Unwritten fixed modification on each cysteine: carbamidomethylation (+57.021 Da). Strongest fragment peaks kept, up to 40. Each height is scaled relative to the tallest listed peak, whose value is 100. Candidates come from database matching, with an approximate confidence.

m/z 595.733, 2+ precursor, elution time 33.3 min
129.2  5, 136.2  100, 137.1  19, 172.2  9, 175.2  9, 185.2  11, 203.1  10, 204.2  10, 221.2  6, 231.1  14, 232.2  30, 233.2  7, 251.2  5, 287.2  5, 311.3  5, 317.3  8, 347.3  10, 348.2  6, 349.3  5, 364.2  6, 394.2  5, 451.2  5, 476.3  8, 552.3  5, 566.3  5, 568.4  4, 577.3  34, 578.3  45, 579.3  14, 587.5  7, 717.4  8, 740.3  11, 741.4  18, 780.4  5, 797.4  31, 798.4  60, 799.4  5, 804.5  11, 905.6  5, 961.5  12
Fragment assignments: 175.2 [y1 +R] | 232.2 [y2 +G] | 347.3 [y3 +D] | 476.3 [y4 +E] | 577.3 [y5 +T] | 740.3 [y6 +Y] | 797.4 [y7 +G] | 231.1 [b2 +DD] | 394.2 [b3 +Y] | 451.2 [b4 +G] | 780.4 [y7-NH3] | 203.1 [a2] | 136.2 [Imm-Y]
Putative IDs:
  DDYGYTEDGR, probability 0.99
Elemental formula: C49H67N13O22 | Calculated mass: 1189.4524 Da | Explained intensity: 47% | Backbone bonds with an ion: 8 of 9 | Order taken from the database: none

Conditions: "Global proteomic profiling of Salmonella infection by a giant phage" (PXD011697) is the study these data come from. Sample details: organism: Salmonella enterica serovar Typhimurium; material: cells; medium: M9CA medium with glucose. The sample was digested using trypsin. Mass spectrometer used: Orbitrap Fusion Lumos. Fragments were measured at unit resolution, so match them within 0.5 m/z.